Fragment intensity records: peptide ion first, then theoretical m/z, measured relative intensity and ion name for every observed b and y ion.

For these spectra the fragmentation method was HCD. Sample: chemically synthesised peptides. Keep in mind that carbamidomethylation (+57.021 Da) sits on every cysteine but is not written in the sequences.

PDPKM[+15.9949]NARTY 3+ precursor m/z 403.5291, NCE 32
mz 498.750 abund 100 = y8 2+
mz 213.087 abund 70 = b2
mz 624.310 abund 62 = y5
mz 771.345 abund 49 = y6
mz 510.267 abund 39 = y4
mz 450.224 abund 30 = y7 2+
mz 439.230 abund 19 = y3
mz 899.440 abund 13 = y7
mz 182.081 abund 10 = y1
mz 283.129 abund 9 = y2
mz 219.621 abund 3 = b4 2+
mz 310.140 abund 3 = b3
mz 438.235 abund 3 = b4
mz 556.264 abund 3 = y9 2+

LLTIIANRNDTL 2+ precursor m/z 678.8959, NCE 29
mz 227.175 abund 100 = b2
mz 328.223 abund 96 = b3
mz 916.485 abund 90 = y8
mz 803.401 abund 88 = y7
mz 1130.616 abund 61 = y10
mz 732.363 abund 32 = y6
mz 1029.569 abund 29 = y9
mz 441.307 abund 28 = b4
mz 233.150 abund 17 = y2
mz 618.321 abund 7 = y5
mz 1124.642 abund 7 = b10
mz 458.746 abund 6 = y8 2+
mz 613.349 abund 6 = b11 2+
mz 132.102 abund 5 = y1
mz 554.391 abund 4 = b5
mz 1243.700 abund 4 = y11
mz 895.572 abund 3 = b8
mz 562.825 abund 2 = b10 2+
mz 565.812 abund 2 = y10 2+
mz 1009.615 abund 2 = b9
mz 1225.690 abund 2 = b11
mz 515.288 abund 1 = y9 2+
mz 625.428 abund 1 = b6

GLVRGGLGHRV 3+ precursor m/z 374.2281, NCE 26
mz 475.786 abund 100 = y9 2+
mz 468.268 abund 25 = y4
mz 426.252 abund 22 = y8 2+
mz 540.325 abund 14 = b6
mz 234.638 abund 8 = y4 2+
mz 411.246 abund 7 = y3
mz 206.127 abund 6 = y3 2+
mz 171.113 abund 4 = b2
mz 532.328 abund 3 = y10 2+
mz 653.409 abund 3 = b7
mz 695.395 abund 3 = y7
mz 710.431 abund 3 = b8
mz 274.187 abund 2 = y2
mz 291.180 abund 2 = y5 2+
mz 483.304 abund 2 = b5
mz 581.352 abund 1 = y5